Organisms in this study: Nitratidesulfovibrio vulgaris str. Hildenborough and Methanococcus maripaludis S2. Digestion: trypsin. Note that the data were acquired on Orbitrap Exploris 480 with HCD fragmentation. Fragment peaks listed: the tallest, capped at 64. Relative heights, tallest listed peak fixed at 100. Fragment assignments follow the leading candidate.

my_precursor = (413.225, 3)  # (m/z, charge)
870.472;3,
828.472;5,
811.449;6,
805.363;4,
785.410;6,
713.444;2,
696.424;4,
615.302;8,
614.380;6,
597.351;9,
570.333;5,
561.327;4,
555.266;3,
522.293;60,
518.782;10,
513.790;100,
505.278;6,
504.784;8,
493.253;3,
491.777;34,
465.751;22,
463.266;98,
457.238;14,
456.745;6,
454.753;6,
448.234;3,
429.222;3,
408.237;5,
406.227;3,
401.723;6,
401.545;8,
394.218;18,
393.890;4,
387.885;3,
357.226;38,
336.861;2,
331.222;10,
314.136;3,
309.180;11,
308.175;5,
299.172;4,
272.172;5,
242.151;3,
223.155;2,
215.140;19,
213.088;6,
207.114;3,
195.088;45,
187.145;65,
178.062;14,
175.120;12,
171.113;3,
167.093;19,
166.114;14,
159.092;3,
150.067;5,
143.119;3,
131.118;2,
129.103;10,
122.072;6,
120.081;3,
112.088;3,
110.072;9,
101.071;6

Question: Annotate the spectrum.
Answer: 522.293: y8(2+), 195.088: b2, 465.751: y7(2+), 167.093: a2, 394.218: y9(3+), 457.238: y7-NH3(2+), 166.114: y2(2+), 175.120: y1, 331.222: y2, 110.072: imm(H), 615.302: y4-NH3, 456.745: y7-H2O(2+), 401.723: y6(2+), 101.071: imm(Q), 785.410: y6-NH3, 308.175: b3, 299.172: int(IQG), 159.092: imm(W), 112.088: imm(R-NH3), 429.222: y3-NH3, 493.253: b5

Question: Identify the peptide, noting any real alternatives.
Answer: GHIQGIWDRR, near certain, 99%